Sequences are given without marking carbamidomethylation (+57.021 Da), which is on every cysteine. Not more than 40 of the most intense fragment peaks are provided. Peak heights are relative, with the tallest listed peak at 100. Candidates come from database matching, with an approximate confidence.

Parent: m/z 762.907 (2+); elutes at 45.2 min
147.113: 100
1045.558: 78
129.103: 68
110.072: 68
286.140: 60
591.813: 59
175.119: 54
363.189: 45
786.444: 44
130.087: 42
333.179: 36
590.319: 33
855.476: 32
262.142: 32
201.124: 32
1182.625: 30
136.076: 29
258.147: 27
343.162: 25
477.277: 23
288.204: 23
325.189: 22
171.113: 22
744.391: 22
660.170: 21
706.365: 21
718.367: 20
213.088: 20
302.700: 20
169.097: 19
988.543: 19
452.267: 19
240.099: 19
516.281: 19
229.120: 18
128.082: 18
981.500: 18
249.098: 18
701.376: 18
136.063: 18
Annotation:
* 147.11 = y1+
* 333.18 = y3+
* 590.32 = y6+
* 786.44 = y8+
* 988.54 = y10+
* 1045.56 = y11+
* 1182.63 = y12+
* 591.81 = y12++
* 706.37 = y14++
* 129.10 = y1-H2O+
* 130.09 = y1-NH3+
* 258.15 = y2-H2O+
* 325.19 = b3-H2O+
* 171.11 = int. GL
* 110.07 = immonium H
Candidate: LTQHGTTPVSGLGEK (confidence 0.99)
PTMs: none; Formula: C65H109N19O23; Monoisotopic mass: 1523.7944 Da; Bonds covered: 8 of 14; Protein: Nucleoporin_N domain-containing protein (npp-8, Q95Y15); Residues: 38-52; Organism: Caenorhabditis elegans; Order taken from the database: T2-Q3, P8-V9, S10-L12, G13-E14

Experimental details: Species listed for the study: Caenorhabditis elegans and Homo sapiens. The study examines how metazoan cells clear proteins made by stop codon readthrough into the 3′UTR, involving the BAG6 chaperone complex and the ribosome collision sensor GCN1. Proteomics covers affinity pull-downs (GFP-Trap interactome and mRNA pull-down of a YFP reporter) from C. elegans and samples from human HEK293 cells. Enzymatic digestion was performed using trypsin. Peptides were fragmented with HCD and the spectra were recorded on Q Exactive HF.